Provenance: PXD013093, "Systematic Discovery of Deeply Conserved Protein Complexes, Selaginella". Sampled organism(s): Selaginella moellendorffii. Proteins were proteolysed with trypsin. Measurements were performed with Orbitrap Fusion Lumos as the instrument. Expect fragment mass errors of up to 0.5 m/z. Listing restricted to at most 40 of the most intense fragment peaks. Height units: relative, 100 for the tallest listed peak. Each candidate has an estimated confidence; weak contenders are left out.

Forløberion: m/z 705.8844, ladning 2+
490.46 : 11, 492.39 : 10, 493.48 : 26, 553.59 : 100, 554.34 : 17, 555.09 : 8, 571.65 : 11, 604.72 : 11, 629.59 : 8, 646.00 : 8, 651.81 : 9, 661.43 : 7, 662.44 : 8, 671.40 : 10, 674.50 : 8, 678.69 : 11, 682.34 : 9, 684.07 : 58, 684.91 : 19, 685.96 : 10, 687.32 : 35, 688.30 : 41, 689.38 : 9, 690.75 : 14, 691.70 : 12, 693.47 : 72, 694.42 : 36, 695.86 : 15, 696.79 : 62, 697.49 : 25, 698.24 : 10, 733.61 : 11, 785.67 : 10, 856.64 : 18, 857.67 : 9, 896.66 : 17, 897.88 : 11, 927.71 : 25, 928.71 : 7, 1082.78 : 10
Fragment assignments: 785.67 -> y7 | 856.64 -> y8 | 927.71 -> y9 | 571.65 -> y5 or y11²⁺ | 696.79 -> precursor-H2O²⁺ | 857.67 -> y8 isotope | 928.71 -> y9 isotope
Interpretation: GIVTIAAVDADTHK, high
Mods: none | Calculated mass: 1409.7514 Da | Bonds covered: 3 of 13 | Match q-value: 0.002 | Precursor neutral mass: 1409.754 Da | Order not shown by the fragments: G1-I5, V8-K14